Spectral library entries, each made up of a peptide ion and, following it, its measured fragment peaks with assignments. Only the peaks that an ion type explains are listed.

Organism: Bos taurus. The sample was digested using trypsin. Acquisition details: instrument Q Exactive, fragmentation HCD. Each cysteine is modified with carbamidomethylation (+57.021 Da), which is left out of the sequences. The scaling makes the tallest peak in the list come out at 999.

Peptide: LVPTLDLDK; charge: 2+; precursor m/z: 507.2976
147.113(270) (y1)
185.164(591) (a2)
213.160(135) (b2)
262.140(73) (y2)
375.223(81) (y3)
401.221(999) (y7^2)
427.216(145) (int. PTLD)
490.254(100) (y4)
603.334(260) (y5)
655.328(131) (int. PTLDLD)
704.383(343) (y6)
801.434(829) (y7)
Reliability: 99%

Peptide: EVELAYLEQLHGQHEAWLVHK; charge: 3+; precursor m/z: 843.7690
147.112(364) (y1)
159.092(131) (imm W)
201.123(740) (a2)
211.107(274) (b2-18)
215.138(204) (int. EL-28)
229.119(465) (b2)
243.133(210) (int. EL)
266.161(145) (y2-18)
284.172(364) (y2)
340.151(416) (b3-18)
358.161(510) (b3)
383.239(126) (y3)
453.234(338) (b4-18)
524.271(227) (b5-18)
542.276(121) (b5)
663.347(151) (b11^2)
791.915(169) (y13^2)
847.421(131) (y14-18^2)
856.435(355) (y14^2)
912.981(506) (y15^2)
994.512(999) (y16^2)
1002.516(146) (y8-17)
1030.024(780) (y17^2)
1086.566(383) (y18^2)
1142.575(174) (y19-17^2)
1151.090(258) (y19^2)
1204.606(154) (y10)
Reliability: 99%

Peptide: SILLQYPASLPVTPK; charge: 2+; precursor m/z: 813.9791
147.113(173) (y1)
173.129(217) (a2)
201.123(561) (b2)
244.165(155) (y2)
280.166(127) (int. SLP-18)
298.176(98) (int. SLP)
314.208(506) (b3)
355.234(141) (int. LLQ)
405.212(103) (int. LQY)
427.292(172) (b4)
541.339(342) (y5)
718.414(144) (b6)
909.543(999) (y9)
1072.606(484) (y10)
1183.629(129) (y11-17)
1200.667(223) (y11)
Reliability: 99%

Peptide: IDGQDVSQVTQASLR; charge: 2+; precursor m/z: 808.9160
175.119(119) (y1)
186.087(60) (int. GQ)
187.108(41) (int. VS)
201.123(66) (a2)
215.103(38) (int. DV)
229.118(132) (b2)
286.139(36) (b3)
288.202(62) (y2)
301.115(163) (int. DGQ)
375.235(135) (y3)
396.188(42) (b4-18)
400.181(65) (int. GQDV)
414.197(61) (b4)
416.142(133) (int. DGQD)
446.271(148) (y4)
511.215(66) (b5-18)
529.221(100) (b5)
574.332(134) (y5)
611.274(41) (b6-17)
628.293(71) (b6)
675.377(431) (y6)
774.450(293) (y7)
843.379(36) (b8)
902.502(225) (y8)
924.436(45) (b9-18)
942.455(59) (b9)
972.504(78) (y9-17)
989.538(999) (y9)
1088.607(239) (y10)
1203.634(283) (y11)
1388.714(54) (y13)
Reliability: 99%